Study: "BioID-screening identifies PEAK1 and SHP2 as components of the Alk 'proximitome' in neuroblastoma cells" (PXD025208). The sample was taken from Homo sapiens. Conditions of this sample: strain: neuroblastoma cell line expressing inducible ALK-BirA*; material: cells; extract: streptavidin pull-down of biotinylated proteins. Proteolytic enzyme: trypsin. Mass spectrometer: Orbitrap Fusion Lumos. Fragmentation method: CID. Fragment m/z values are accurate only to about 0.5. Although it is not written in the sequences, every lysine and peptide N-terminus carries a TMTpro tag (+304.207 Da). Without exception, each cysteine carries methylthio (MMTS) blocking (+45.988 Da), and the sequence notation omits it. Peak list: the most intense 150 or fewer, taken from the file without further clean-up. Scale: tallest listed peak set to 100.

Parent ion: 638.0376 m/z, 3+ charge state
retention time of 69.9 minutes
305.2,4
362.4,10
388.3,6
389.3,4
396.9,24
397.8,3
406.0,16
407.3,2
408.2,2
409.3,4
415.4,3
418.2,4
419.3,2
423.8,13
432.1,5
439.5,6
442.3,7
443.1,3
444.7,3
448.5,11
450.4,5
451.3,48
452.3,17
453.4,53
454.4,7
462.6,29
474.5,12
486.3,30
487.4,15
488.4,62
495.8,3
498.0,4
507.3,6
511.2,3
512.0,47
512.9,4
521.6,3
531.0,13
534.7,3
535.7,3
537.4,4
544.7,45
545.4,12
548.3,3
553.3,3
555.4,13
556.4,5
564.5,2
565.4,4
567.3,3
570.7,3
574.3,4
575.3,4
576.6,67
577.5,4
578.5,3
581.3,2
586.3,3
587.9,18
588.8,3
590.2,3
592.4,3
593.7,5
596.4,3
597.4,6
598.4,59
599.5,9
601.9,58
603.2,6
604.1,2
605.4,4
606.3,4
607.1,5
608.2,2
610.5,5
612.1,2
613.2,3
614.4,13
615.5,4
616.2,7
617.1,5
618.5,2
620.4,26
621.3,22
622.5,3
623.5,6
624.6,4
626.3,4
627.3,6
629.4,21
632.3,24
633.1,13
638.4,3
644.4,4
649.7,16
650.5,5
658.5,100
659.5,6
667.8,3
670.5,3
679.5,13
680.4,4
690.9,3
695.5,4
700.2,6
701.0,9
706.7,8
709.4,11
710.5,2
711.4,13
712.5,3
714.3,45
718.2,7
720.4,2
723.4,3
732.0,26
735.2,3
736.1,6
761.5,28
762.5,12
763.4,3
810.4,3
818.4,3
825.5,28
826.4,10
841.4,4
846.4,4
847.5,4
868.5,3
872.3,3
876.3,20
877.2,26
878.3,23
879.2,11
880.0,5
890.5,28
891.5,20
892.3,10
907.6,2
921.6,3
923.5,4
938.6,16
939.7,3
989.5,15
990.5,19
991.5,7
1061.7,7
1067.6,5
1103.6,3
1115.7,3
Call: HLPASIVEFQPTLR
How sure: 99%
Other candidates: none close
Chemical formula: C82[13C]7H143N21[15N]2O23; Calculated monoisotopic mass: 1911.0903 Da; Precursor error: +0.4 ppm; Bonds covered: 9 of 13; Protein's organism: Homo sapiens
Assignments:
ion	m/z
b4(2+)	362.4
b5(2+)	406.0
b1	442.3
b1 iso1	443.1
b6(2+)	462.6
y4	486.3
b7(2+)	512.0
b2	555.4
b2 iso1	556.4
b8(2+)	576.6
y5	614.4
y5 iso1	615.5
p-H2O(3+)	632.3
y12(2+)	679.5
b10(2+)	714.3
b4	723.4
y6	761.5
y7	890.5
y7 iso1	891.5
y8	989.5